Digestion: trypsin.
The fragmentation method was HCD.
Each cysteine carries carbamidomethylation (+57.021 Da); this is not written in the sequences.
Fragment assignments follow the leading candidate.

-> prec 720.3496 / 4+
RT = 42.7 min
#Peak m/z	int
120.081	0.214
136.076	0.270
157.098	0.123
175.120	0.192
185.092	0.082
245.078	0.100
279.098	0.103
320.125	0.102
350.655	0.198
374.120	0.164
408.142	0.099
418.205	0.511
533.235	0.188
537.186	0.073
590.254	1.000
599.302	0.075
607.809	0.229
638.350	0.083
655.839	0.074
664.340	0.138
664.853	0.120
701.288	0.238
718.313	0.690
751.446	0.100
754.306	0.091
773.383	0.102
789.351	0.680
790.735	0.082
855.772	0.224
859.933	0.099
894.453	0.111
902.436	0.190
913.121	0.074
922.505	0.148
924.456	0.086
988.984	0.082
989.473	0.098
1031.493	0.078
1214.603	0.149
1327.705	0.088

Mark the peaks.
175.12: y1 +R; 418.21: y4 +GAD; 533.24: y5 +D; 590.25: y6 +G; 718.31: y7 +Q; 789.35: y8 +A; 902.44: y9 +L; 1031.49: y10 +E; 185.09: b2 +SP; 638.35: b6; 751.45: b7 +L; 922.51: b9 +GN; 1214.60: b11 +YE; 607.81: b11++; 1327.71: b12 +I; 664.34: b12++; 859.93: b15++ +LYD; 924.46: b16++ +E; 988.98: b17++ +E; 701.29: y7-NH3; 350.66: y7-H2O++; 599.30: b11-NH3++; 655.84: b12-NH3++; 157.10: a2; 245.08: DE internal; 279.10: YD internal; 374.12: DEE internal; 408.14: YDE internal; 537.19: YDEE internal; 136.08: imm Y

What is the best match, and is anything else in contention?
SPPKEVLGNYEILYDEELAQGDGADR
Assignment confidence: confident
Other contenders: n/a

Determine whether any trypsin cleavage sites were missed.
1; cleavage was missed after K4.